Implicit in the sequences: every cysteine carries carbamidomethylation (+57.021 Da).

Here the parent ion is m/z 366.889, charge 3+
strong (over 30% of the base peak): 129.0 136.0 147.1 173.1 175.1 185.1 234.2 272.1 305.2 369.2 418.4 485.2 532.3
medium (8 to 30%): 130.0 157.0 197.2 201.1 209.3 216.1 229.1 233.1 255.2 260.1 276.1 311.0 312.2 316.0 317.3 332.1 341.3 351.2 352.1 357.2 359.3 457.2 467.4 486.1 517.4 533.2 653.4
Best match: KLDAGPVIASK - 0.99
Molecular formula: C49H87N13O15; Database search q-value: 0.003; Residues whose order the peaks leave open: K1-D3, A4-G5
Marked peaks: y1-H2O at 129.0 | y1 at 147.1 | y2-H2O at 216.1 | y2 at 234.2 | y3 at 305.2 | b7 2+ at 341.3 | b3 at 357.2 | y4 at 418.4 | b5 at 485.2 | y5 at 517.4 | y7-H2O or a7 at 653.4

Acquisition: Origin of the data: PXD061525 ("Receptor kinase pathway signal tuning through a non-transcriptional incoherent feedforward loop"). Source organism: Arabidopsis thaliana. Experimental condition: treatment: CLE45 peptide; material: roots; dose: 20 nM; time: 3 h treatment; extract: anti-GFP immunoprecipitate, gel lane 15-250 kDa. Cleaved with trypsin. Spectra from Orbitrap Fusion. The fragment scans are low resolution (about ±0.5 m/z).